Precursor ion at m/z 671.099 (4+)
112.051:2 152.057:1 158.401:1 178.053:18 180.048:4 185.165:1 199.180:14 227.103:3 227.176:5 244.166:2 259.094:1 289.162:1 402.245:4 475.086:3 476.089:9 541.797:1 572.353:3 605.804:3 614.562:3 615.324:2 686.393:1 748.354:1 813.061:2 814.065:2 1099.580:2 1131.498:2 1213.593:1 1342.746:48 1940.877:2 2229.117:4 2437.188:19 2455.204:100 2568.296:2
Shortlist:
1. ILPELKDDKEISSHDSSTNGLINR - fairly confident, 90%
Modified residues: none
Monoisotopic mass: 2680.3668 Da
Explained intensity: 60%
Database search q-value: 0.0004
Precursor neutral mass: 2680.367 Da
Residues whose order the peaks leave open: P3-E4, L5-S13, H14-T18, G20-L21, N23-R24
What each peak is:
- 199.180: a2
- 227.103: int PE
- 227.176: b2
- 289.162: y2
- 402.245: y3
- 572.353: y5
- 614.562: y22^4
- 686.393: y6
- 1213.593: y11
- 2229.117: y20
- 2437.188: y22-18
- 2455.204: y22
- 2568.296: y23

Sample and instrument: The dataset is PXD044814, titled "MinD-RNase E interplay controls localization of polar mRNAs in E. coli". Sample: Escherichia coli. Conditions of this sample: strain: chi1488 (minicell-producing); material: minicells (cell poles); extract: anti-GFP pull-down of MS2-GFP-bound RNA, on-bead tryptic digest. The peptides result from digestion with trypsin. Recorded on Q Exactive Plus. The software merged each recognised isotope cluster into one peak at charge 1.